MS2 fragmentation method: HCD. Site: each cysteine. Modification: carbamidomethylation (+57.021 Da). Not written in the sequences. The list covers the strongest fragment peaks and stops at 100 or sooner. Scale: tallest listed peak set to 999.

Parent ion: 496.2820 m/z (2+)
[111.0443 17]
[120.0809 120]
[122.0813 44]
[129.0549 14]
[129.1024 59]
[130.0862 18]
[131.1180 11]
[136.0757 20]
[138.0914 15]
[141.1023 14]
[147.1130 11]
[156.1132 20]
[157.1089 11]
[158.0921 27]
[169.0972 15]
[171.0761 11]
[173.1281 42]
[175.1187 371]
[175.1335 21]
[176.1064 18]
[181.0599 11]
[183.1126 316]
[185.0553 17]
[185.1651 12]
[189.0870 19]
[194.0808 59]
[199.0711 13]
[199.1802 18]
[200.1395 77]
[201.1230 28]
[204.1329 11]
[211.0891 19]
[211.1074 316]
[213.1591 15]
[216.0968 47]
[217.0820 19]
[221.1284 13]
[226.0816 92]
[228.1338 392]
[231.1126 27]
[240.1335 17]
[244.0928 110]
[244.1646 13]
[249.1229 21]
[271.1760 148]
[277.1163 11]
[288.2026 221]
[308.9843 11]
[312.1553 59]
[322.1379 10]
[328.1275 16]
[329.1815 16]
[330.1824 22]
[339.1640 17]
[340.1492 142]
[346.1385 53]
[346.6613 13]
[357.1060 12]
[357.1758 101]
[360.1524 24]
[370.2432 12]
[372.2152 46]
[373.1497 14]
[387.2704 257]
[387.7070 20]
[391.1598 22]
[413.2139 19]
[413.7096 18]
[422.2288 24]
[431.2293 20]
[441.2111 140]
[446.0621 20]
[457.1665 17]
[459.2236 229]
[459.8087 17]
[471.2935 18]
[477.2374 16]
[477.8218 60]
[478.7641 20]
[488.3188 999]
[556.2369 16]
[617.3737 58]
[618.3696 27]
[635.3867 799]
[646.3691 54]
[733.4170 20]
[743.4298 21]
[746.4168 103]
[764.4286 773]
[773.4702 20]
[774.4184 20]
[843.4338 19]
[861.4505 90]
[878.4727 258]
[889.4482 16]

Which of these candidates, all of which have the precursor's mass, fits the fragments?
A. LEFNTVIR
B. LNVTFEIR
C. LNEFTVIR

C fits best. Series b and y, matched ions: 5 for A, 5 for B and 9 for C.

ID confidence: confident, 99%
Ion assignments: 120.0809 -> Imm-F | 157.1089 -> y(1)-H2O | 158.0921 -> y(1)-NH3 | 173.1281 -> int(TV-CO) | 175.1187 -> y(1) | 183.1126 -> int(TV-H2O) | 185.1651 -> int(VI-CO) | 200.1395 -> a(2) | 201.1230 -> int(TV) | 211.1074 -> b(2)-NH3 | 213.1591 -> int(VI) | 216.0968 -> int(NE-CO) | 221.1284 -> int(FT-CO) | 226.0816 -> int(NE-H2O) | 228.1338 -> b(2) | 231.1126 -> int(FT-H2O) | 244.0928 -> int(NE) | 249.1229 -> int(FT) | 271.1760 -> y(2)-NH3 | 277.1163 -> int(EF) | 288.2026 -> y(2) | 329.1815 -> a(3) | 339.1640 -> b(3)-H2O | 340.1492 -> b(3)-NH3 | 357.1758 -> b(3) | 370.2432 -> y(3)-NH3 | 373.1497 -> int(NEF-H2O) | 387.2704 -> y(3) | 391.1598 -> int(NEF) | 431.2293 -> y(7)-NH3²⁺ | 471.2935 -> y(4)-NH3 | 477.2374 -> int(EFTV) | 488.3188 -> y(4) | 617.3737 -> y(5)-H2O | 635.3867 -> y(5) | 746.4168 -> y(6)-H2O | 764.4286 -> y(6) | 861.4505 -> y(7)-NH3 | 878.4727 -> y(7)